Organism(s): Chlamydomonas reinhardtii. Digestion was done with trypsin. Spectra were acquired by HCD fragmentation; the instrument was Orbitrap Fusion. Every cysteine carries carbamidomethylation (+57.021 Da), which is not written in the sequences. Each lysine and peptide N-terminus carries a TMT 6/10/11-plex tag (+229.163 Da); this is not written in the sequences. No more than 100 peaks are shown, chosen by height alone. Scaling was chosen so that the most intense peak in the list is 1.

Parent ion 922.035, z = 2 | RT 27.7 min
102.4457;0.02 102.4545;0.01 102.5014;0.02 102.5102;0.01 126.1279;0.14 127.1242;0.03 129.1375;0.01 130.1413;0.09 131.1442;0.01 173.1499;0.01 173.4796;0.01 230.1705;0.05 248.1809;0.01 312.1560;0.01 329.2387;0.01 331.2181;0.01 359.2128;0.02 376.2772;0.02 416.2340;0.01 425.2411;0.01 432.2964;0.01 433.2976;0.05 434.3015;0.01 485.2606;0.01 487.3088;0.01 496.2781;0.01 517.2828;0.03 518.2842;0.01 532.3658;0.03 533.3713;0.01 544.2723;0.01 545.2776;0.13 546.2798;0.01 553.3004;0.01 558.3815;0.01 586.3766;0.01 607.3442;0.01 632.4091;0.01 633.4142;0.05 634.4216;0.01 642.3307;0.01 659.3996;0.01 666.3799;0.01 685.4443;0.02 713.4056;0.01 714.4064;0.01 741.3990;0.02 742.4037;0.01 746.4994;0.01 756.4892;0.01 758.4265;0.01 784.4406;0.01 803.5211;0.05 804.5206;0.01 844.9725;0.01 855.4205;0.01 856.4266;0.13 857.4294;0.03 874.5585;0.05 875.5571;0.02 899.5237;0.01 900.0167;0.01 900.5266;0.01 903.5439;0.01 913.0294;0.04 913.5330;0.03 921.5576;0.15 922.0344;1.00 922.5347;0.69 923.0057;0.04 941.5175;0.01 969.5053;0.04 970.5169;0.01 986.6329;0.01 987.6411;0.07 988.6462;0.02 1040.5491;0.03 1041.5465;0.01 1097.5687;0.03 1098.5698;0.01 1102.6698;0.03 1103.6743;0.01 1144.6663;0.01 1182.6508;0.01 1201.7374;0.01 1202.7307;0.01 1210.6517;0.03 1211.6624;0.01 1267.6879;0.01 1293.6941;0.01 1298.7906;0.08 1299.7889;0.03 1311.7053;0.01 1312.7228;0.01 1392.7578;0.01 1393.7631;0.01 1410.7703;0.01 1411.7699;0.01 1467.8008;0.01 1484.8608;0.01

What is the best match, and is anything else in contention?
EGEPVDIAGITVGK (0.99)

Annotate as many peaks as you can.
reporter ion at 126.1279 | reporter ion at 127.1242 | reporter ion at 129.1375 | reporter ion at 130.1413 | reporter ion at 131.1442 | whole tag at 230.1705 | int PVD at 312.1560 | a1 at 331.2181 | b1 at 359.2128 | y1 at 376.2772 | b2 at 416.2340 | int PVDI at 425.2411 | y2 at 433.2976 | y2 iso1 at 434.3015 | int PVDIA at 496.2781 | a3 at 517.2828 | a3 iso1 at 518.2842 | y3 at 532.3658 | y3 iso1 at 533.3713 | b3 at 545.2776 | b3 iso1 at 546.2798 | int PVDIAG at 553.3004 | y4 at 633.4142 | y4 iso1 at 634.4216 | b4 at 642.3307 | a5 at 713.4056 | a5 iso1 at 714.4064 | b5 at 741.3990 | b5 iso1 at 742.4037 | y5 at 746.4994 | y6 at 803.5211 | y6 iso1 at 804.5206 | b6 at 856.4266 | b6 iso1 at 857.4294 | y7 at 874.5585 | y7 iso1 at 875.5571 | prec-H2O 2+ at 913.0294 | prec-H2O 2+ iso1 at 913.5330 | prec 2+ at 922.0344 | prec 2+ iso1 at 922.5347 | a7 at 941.5175 | b7 at 969.5053 | b7 iso1 at 970.5169 | y8 at 987.6411 | y8 iso1 at 988.6462 | b8 at 1040.5491 | b8 iso1 at 1041.5465 | b9 at 1097.5687 | b9 iso1 at 1098.5698 | y9 at 1102.6698 | y9 iso1 at 1103.6743 | y10 at 1201.7374 | y10 iso1 at 1202.7307 | b10 at 1210.6517 | b10 iso1 at 1211.6624 | b11-H2O at 1293.6941 | y11 at 1298.7906 | y11 iso1 at 1299.7889 | b11 at 1311.7053 | b12-H2O at 1392.7578 | b12-H2O iso1 at 1393.7631 | b12 at 1410.7703 | b12 iso1 at 1411.7699 | b13 at 1467.8008 | y13 at 1484.8608

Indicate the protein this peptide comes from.
Large ribosomal subunit protein uL3c (CHLRE_48g761197v5, A8JE35), residues 150 to 163.

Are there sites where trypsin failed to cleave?
Missed cleavages: none.